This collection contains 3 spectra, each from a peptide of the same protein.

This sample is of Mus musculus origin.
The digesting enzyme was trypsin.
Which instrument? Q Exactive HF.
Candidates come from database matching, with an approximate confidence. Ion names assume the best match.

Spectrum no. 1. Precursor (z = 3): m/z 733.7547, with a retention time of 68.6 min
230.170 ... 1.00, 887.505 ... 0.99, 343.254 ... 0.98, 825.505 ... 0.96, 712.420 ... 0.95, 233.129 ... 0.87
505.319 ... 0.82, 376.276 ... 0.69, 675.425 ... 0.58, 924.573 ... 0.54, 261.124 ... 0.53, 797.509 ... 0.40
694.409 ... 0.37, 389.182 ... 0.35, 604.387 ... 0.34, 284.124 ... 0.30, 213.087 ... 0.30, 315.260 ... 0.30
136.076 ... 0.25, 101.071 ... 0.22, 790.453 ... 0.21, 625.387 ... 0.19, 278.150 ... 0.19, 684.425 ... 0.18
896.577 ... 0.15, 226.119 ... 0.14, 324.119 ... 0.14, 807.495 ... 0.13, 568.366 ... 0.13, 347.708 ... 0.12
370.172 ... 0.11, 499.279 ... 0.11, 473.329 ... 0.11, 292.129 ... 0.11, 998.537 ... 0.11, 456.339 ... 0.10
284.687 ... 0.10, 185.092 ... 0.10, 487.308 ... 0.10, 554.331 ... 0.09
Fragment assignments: {"376.28": "y1 +K(tmt)", "505.32": "y2 +E", "604.39": "y3 +V", "675.43": "y4 +A", "790.45": "y5 +D", "887.51": "y6 +P", "343.25": "b1 +(tmt)-L", "568.37": "b3 +PQ", "625.39": "b4 +G", "712.42": "b5 +S", "825.51": "b6 +L", "924.57": "b7 +V", "487.31": "y2-H2O", "998.54": "y7-NH3", "499.28": "y7-H2O 2+", "694.41": "b5-H2O", "807.50": "b6-H2O", "315.26": "a1", "684.43": "a5", "797.51": "a6", "896.58": "a7", "185.09": "internal PD-CO", "213.09": "internal PD", "226.12": "internal PQ", "233.13": "internal PY-CO", "261.12": "internal PY", "284.12": "internal PDA", "292.13": "internal YQ", "370.17": "internal PQGS", "389.18": "internal PYQ", "101.07": "immonium Q", "136.08": "immonium Y", "230.17": "cleaved tag"}
Matches:
  (tmt)-LPQGSLVPYQPDAVEK(tmt) (very strong, 99%)

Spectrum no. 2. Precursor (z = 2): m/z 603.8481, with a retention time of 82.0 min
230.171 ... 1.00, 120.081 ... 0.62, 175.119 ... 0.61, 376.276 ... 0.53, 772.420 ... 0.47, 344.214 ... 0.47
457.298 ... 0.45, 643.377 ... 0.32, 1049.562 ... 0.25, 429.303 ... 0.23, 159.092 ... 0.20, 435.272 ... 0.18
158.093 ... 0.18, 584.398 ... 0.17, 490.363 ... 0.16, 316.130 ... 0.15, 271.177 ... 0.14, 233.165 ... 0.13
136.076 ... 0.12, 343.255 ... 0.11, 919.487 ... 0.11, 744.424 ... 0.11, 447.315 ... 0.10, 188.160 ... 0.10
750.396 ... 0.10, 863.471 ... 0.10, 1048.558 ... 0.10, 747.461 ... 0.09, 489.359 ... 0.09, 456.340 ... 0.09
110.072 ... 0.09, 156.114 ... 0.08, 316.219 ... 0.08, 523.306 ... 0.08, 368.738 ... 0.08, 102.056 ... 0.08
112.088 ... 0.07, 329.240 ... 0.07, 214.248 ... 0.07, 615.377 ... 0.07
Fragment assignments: {"175.12": "y1 +R", "435.27": "y3 +FL", "750.40": "y5 +WE", "863.47": "y6 +I", "344.21": "b1 +(tmt)-N", "457.30": "b2 +I", "643.38": "b3 +W", "772.42": "b4 +E", "919.49": "b5 +F", "158.09": "y1-NH3", "271.18": "y2-NH3", "316.22": "a1", "429.30": "a2", "615.38": "a3", "744.42": "a4", "316.13": "internal WE", "102.06": "immonium E", "112.09": "immonium R-NH3", "120.08": "immonium F", "159.09": "immonium W", "230.17": "cleaved tag"}
Matches:
  (tmt)-NIWEFLR (very strong, 99%)

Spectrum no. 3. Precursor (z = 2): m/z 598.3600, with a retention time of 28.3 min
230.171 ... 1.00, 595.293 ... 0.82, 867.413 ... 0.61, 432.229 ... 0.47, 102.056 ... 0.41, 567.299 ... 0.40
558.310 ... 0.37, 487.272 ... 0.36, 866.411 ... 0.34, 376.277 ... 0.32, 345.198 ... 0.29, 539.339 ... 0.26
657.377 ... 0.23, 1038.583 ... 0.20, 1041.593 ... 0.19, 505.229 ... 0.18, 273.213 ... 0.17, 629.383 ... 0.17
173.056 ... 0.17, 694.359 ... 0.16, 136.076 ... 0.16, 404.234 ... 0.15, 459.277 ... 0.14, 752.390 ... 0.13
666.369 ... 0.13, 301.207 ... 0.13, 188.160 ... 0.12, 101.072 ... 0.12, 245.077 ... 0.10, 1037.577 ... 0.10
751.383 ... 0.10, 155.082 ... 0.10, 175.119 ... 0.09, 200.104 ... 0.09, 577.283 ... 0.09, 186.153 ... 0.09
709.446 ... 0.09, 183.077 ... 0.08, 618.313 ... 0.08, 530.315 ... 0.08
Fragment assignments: {"376.28": "y1 +K(tmt)", "539.34": "y2 +Y", "709.45": "y4 +AV", "301.21": "b1 +(tmt)-A", "487.27": "b3 +GE", "558.31": "b4 +A", "657.38": "b5 +V", "273.21": "a1", "459.28": "a3", "530.32": "a4", "629.38": "a5", "102.06": "immonium E", "136.08": "immonium Y", "230.17": "cleaved tag"}
Matches:
  (tmt)-AGEAVYK(tmt) (very strong, 99%)

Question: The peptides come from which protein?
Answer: FAD synthase (Flad1, Q8R123).

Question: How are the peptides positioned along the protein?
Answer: LPQGSLVPYQPDAVEK (251-266), AGEAVYK (267-273), NIWEFLR (429-435).

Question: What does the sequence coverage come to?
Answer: 6% of the protein: 30 of 492 residues.